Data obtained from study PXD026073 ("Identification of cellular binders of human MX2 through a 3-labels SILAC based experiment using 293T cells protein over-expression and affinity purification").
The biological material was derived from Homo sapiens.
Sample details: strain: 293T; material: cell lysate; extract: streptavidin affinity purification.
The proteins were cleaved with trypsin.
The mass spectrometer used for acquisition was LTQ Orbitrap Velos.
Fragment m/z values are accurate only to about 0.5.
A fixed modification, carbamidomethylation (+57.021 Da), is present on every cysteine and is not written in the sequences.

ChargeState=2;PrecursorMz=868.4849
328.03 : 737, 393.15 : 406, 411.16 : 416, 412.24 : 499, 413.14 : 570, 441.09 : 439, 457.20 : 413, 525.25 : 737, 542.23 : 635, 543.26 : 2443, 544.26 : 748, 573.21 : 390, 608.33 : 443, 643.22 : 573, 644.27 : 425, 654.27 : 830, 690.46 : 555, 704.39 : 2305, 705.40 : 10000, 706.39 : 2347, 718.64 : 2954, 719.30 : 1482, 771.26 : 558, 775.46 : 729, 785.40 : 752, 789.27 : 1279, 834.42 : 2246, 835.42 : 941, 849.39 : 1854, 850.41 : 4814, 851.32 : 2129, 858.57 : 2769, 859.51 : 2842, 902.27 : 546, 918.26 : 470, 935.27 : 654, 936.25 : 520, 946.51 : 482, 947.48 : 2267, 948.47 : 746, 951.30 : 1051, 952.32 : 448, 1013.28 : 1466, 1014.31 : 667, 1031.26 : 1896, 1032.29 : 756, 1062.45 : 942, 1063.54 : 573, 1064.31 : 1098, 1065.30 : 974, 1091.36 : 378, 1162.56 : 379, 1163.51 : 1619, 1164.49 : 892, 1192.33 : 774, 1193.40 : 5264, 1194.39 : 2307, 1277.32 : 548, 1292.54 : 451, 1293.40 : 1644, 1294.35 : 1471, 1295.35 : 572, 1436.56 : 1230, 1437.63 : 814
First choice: WIGSETDLEPPVVK(+4)R(+6), 0.99
Mods: a SILAC label on K14 and a heavy SILAC label on R15 | Chemical formula: C72[13C]6H120[2H]4N20O24 | Error: +0.2 ppm | Backbone bonds with an ion: 11 of 14 | Protein match: Protein phosphatase 1 regulatory subunit 12A (PPP1R12A, O14974)
Interpreted peaks:
412.24,y3
573.21,b5
608.33,y5
690.46,y12++
705.40,y6
706.39,y6 iso1
718.64,y13++
771.26,b7-H2O
775.46,y14++
789.27,b7
834.42,y7
835.42,y7 iso1
859.51,precursor-H2O++
902.27,b8
947.48,y8
948.47,y8 iso1
1013.28,b9-H2O
1014.31,b9-H2O iso1
1031.26,b9
1032.29,b9 iso1
1062.45,y9
1063.54,y9 iso1
1163.51,y10
1164.49,y10 iso1
1292.54,y11
1436.56,y13
1437.63,y13 iso1